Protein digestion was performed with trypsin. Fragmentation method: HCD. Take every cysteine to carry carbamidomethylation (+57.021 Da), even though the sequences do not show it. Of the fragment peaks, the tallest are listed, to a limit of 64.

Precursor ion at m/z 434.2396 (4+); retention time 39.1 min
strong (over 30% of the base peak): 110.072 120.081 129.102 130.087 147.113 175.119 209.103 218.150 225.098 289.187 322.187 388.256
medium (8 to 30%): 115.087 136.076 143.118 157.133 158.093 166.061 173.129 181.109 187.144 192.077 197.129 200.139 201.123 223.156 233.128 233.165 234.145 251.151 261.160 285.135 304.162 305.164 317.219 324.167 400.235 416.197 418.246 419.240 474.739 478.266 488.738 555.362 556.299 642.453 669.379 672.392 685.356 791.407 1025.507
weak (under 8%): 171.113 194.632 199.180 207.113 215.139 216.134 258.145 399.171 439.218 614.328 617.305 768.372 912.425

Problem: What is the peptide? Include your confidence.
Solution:
#1 AHLLADM[+15.9949]AHISGLVAAK | near certain

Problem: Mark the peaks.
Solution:
ion	m/z
imm. H	110.072
y1-H2O	129.102
y1-NH3	130.087
internal-GL-CO	143.118
y1	147.113
internal-GL	171.113
a2	181.109
y4++	194.632
y2-H2O	200.139
y2-NH3	201.123
b2	209.103
y2	218.150
internal-HL-CO	223.156
internal-HL	251.151
internal-ISG	258.145
y3	289.187
b3	322.187
y4	388.256
b9++	488.738
b12++	617.305
b7	768.372

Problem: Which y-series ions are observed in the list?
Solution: y1, y2, y3 and y4.

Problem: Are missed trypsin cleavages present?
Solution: Count: 0.